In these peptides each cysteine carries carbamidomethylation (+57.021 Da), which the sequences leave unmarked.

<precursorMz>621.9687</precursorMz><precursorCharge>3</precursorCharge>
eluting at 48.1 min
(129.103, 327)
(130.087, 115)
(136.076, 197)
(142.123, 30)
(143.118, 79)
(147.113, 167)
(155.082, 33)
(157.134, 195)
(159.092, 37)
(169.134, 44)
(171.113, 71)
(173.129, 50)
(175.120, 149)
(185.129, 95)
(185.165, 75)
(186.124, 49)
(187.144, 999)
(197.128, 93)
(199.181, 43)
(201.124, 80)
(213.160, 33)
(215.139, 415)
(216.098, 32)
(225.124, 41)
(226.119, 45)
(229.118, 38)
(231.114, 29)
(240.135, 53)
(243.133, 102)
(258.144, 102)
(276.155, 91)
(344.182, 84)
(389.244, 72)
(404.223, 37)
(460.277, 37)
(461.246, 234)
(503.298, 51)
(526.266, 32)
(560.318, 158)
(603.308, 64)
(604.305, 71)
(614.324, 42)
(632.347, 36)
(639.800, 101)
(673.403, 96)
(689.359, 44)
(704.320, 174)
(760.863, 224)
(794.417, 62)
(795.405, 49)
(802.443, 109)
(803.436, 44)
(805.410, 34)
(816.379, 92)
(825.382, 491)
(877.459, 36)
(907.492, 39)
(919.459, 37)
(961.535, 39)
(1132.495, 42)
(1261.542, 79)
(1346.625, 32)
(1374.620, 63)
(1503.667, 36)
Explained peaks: 187.14: a2; 825.38: y14^2; 215.14: b2; 129.10: y1-H2O; 760.86: y13^2; 157.13: int AL-CO; 704.32: y12^2; 147.11: y1; 130.09: y1-NH3; 258.14: y2-H2O; 243.13: int LE; 639.80: y11^2; 185.13: int AL; 197.13: b2-H2O; 276.16: y2; 344.18: b3; 225.12: int LE-H2O; 460.28: y4
Likeliest peptide: TLEIEACRGMNEALEK, probability 99%
Calculated mass: 1862.8866 Da
Precursor error: -1.3 ppm
Matched intensity: 57%
Order not fixed by the main ion series: T1-L2, A6-E12, A13-L14

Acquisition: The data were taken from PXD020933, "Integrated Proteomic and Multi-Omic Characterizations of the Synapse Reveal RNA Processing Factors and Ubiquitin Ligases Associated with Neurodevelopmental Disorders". The study covers Homo sapiens and Mus musculus. The sample: strain: hiPSC-derived induced neurons; material: induced neurons; time: 3 weeks; extract: postsynaptic density fraction. Peptides were generated by digestion with trypsin. Precursors were fragmented using HCD; instrument: Q Exactive.